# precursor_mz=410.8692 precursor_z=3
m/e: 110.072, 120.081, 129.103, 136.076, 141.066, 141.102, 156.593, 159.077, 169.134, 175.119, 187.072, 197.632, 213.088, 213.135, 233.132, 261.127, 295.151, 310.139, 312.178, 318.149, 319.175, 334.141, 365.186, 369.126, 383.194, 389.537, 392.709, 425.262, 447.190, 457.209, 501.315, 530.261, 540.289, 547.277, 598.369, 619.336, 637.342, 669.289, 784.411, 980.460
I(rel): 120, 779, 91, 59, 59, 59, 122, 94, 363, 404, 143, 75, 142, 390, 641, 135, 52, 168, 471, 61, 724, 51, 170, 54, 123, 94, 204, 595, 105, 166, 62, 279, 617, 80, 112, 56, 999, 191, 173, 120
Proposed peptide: M[Oxidation]IGEFPDLHR
Confidence: 0.99
Mods: oxidation on M1; Chemical formula: C54H83N15O16S; Theoretical neutral mass: 1229.5863 Da; Precursor mass error: -0.4 ppm; Intensity explained: 81%; Bonds covered: 8 of 9; Source protein: TraB domain-containing protein (TRABD, Q9H4I3); Location: 244-253; Organism: Homo sapiens; Neutral mass: 1229.586 Da; Order not fixed by the main ion series: M1-I2
Interpreted peaks:
y1	175.119
y2	312.178
y2++	156.593
y3	425.262
y3++	213.135
y4	540.289
y5	637.342
y5++	319.175
y6	784.411
y6++	392.709
b2	261.127
b3	318.149
b4	447.190
y2-NH3	295.151
y5-H2O	619.336
b4-CH4SO	383.194
b5-CH4SO	530.261
a2	233.132
prec-CH4SO+++	389.537
int. GE-CO	159.077
int. GE	187.072
int. PD	213.088
int. GEF	334.141
imm H	110.072
imm F	120.081

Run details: Sample species: Homo sapiens. Fragmentation used: HCD.